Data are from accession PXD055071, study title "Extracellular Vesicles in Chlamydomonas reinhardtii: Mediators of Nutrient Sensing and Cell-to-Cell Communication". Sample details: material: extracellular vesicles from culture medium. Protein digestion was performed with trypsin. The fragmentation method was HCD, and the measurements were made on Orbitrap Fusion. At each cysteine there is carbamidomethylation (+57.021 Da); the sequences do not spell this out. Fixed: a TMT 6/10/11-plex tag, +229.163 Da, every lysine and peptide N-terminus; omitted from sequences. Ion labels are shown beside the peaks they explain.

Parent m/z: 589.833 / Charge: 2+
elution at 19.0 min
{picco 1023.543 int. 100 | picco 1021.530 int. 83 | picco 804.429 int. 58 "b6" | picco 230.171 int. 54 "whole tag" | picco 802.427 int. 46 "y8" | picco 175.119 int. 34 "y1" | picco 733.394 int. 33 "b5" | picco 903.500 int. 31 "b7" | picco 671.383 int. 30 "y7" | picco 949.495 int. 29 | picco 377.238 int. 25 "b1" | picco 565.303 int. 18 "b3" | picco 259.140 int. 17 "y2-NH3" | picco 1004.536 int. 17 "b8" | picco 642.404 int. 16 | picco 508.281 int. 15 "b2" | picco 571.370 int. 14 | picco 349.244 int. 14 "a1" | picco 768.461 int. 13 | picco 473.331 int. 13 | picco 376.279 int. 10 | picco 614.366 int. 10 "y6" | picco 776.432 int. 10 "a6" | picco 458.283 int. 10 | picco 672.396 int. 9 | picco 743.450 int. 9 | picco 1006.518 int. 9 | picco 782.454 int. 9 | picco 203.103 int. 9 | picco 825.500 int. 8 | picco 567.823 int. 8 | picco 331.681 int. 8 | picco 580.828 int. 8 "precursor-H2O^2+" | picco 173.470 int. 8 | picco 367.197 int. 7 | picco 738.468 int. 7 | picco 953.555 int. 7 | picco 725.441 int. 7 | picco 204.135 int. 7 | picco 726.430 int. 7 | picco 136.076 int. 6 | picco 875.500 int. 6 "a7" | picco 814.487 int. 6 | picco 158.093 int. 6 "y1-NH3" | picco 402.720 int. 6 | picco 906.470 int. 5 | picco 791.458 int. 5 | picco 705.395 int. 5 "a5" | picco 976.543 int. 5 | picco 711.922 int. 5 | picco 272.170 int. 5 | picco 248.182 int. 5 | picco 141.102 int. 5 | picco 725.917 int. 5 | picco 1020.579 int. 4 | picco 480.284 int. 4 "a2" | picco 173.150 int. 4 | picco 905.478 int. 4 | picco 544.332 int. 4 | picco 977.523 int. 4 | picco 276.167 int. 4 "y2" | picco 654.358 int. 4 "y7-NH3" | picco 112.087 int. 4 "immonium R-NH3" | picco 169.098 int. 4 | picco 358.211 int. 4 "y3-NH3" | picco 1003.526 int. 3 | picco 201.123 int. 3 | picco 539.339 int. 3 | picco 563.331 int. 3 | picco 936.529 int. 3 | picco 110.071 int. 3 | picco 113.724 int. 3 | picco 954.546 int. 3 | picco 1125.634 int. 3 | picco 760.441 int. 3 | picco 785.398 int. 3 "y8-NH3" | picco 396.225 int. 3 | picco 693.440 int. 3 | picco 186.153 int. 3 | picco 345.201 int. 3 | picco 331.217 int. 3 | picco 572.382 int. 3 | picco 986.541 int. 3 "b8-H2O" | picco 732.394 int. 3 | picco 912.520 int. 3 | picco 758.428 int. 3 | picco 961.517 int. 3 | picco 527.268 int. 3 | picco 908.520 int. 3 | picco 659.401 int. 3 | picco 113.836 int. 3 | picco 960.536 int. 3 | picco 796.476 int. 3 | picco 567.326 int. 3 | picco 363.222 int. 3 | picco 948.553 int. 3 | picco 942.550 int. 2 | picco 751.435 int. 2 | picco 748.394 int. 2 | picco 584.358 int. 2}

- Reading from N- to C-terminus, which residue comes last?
  Arginine, i.e. R.

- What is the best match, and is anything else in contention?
  * FMGPAAVTR (prob. 0.99)

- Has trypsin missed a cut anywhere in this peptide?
  No, none.

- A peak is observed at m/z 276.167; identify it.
  mz=276.167; ion=y2; description=the last 2 residues (TR), charge 1+

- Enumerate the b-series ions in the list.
  b1, b2, b3, b5, b6, b7 and b8.

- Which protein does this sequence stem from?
  Uncharacterized protein (CHLRE_02g078450v5, A0A2K3E0E1), residues 544 to 552.